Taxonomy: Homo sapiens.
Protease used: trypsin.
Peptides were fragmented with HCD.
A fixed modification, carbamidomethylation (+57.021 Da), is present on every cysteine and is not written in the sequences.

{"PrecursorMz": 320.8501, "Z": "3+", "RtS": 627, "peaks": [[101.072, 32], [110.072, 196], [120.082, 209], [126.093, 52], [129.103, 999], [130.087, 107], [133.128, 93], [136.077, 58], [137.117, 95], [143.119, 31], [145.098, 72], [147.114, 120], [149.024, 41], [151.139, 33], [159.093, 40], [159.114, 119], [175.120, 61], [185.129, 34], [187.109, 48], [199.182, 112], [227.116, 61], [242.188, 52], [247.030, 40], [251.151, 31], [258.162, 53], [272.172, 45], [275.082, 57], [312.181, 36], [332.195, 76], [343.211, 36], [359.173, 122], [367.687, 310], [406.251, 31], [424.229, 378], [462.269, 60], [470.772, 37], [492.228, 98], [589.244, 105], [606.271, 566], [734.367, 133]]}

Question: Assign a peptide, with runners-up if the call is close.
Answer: ILKNCGQK - 99%

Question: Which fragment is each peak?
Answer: immonium Q at 101.072 | y1-H2O at 129.103 | y1-NH3 at 130.087 | y1 at 147.114 | a2 at 199.182 | int. LK at 242.188 | int. NC at 275.082 | y3 at 332.195 | y6-NH3^2 at 359.173 | y6^2 at 367.687 | y7^2 at 424.229 | y4 at 492.228 | y5-NH3 at 589.244 | y5 at 606.271 | y6 at 734.367